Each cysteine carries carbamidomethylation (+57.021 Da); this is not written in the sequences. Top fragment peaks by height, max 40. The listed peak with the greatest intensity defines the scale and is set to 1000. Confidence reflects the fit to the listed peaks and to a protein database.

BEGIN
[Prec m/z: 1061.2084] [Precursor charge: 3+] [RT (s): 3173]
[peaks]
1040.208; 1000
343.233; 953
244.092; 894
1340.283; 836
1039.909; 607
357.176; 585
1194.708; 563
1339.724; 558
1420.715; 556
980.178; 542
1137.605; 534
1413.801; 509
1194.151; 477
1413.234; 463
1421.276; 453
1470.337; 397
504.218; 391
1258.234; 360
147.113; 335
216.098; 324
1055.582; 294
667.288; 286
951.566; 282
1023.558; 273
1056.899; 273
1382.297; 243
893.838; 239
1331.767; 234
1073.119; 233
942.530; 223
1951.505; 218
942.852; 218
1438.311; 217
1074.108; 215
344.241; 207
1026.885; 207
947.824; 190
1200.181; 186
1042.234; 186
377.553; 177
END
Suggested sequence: NELM(ox)YQLEQDHDLQAILQERELLPVK 0.90
Modifications: oxidation on M4; Intensity explained: 41%; Backbone bonds with an ion: 8 of 25; Neutral mass: 3180.603 Da; Residues the ladder does not order: N1-E2, E8-L23, P24-V25
Ions assigned: y1 147.113, a2 216.098, b2 244.092, y3 343.233, b3 357.176, b4 504.218, b5 667.288, y16-H2O++ 942.530, y24+++ 980.178, y19++ 1137.605, y20++ 1194.151, y22++ 1339.724, y23++ 1413.234

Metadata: The sample material stems from Homo sapiens. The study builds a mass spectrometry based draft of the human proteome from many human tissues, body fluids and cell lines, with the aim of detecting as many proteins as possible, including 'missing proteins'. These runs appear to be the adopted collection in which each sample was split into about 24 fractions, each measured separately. Protein cleavage by trypsin. Fragmented by HCD.